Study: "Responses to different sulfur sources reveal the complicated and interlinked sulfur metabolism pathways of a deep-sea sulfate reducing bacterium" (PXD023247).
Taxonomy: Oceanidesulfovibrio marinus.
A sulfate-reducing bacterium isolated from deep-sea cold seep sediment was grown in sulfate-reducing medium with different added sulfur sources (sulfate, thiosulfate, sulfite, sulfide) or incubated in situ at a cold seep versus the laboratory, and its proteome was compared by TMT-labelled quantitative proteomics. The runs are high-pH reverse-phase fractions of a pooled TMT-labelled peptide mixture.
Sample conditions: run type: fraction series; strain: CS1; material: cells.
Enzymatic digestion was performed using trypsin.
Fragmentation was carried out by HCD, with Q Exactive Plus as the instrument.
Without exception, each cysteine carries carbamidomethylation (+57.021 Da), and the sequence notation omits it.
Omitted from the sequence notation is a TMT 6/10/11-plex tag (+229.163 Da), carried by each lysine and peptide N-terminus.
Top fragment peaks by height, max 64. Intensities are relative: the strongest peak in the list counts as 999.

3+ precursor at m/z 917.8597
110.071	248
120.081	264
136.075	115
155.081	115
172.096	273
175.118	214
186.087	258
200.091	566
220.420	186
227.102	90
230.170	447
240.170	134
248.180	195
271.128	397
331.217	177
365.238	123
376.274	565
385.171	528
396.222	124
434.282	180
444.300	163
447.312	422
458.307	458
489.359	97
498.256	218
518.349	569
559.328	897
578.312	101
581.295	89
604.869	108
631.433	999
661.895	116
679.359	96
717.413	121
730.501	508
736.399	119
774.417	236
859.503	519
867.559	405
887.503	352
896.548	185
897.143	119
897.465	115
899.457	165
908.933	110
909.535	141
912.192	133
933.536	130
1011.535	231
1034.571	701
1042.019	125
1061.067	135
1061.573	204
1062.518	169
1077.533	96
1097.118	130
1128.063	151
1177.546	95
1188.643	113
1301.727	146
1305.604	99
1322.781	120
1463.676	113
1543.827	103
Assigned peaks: y1 376.274, y2 447.312, y3 518.349, y4 631.433, y5 730.501, y6 867.559, y6++ 434.282, y9++ 604.869, y11 1322.781, y11++ 661.895, y15++ 859.503, y19++ 1097.118, b1 331.217, b2 444.300, b3 559.328, b5 774.417, b6 887.503, b7 1034.571, b9 1188.643, b10 1301.727, b13 1543.827, b17++ 1011.535, b18++ 1061.067, y12-NH3++ 717.413, PG internal 155.081, QG internal 186.087, PGIQ internal 396.222, PLMHV internal 578.312, immonium H 110.071, immonium F 120.081, whole tag 230.170, b18++ M+1 1061.573
Top candidate: TLN[Deamidated]SQIFPGIQGGPLMHVIAAK (confidence 99%)
Theoretical neutral mass: 2750.5559 Da
Precursor mass error: +0.5 ppm
From protein: Serine hydroxymethyltransferase (glyA, A0ABX6NE86)
Residues: 245-266
Measured neutral mass: 2750.557 Da
Order not fixed by the main ion series: S4-Q5, P8-G9, P14-M16